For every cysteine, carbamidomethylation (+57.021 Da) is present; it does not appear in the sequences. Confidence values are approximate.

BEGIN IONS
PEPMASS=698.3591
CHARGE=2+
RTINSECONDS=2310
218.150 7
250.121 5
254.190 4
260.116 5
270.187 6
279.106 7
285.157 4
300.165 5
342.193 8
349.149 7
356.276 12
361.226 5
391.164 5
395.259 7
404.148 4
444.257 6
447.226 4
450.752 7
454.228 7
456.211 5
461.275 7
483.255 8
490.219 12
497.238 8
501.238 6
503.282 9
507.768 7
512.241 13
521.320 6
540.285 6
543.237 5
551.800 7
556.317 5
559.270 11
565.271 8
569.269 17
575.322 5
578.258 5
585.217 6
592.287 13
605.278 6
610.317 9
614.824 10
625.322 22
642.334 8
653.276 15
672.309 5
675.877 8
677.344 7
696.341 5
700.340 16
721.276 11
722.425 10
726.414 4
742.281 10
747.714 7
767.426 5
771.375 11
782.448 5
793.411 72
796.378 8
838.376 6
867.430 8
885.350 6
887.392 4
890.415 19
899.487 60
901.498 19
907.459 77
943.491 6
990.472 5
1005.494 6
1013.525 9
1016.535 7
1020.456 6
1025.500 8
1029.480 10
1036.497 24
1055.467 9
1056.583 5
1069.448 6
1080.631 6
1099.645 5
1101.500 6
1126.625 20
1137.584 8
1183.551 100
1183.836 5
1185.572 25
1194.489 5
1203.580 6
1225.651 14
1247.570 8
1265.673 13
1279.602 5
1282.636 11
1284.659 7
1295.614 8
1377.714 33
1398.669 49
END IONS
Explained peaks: [(907.459, "y8+"), (793.411, "y7+"), (1036.497, "y9+"), (625.322, "y5+"), (512.241, "y4+"), (592.287, "y10++"), (1282.636, "y11+"), (454.228, "y8++"), (391.164, "int. FEN")]
Leading candidate: LVFENPALSDYK
How sure: 0.99
Molecular formula: C65H98N14O20 | Mass error: -3.2 ppm | Explained intensity: 21% | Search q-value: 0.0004 | Source protein: PIN domain-containing protein (Fjoh_3658, A5FDQ3) | Location: 139-150 | Taxon: Flavobacterium johnsoniae | Precursor neutral mass: 1394.704 Da | Order not fixed by the main ion series: P6-A7, S9-K12

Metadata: The sample comes from Flavobacterium johnsoniae. Cleaved with trypsin. The data come from timsTOF Pro.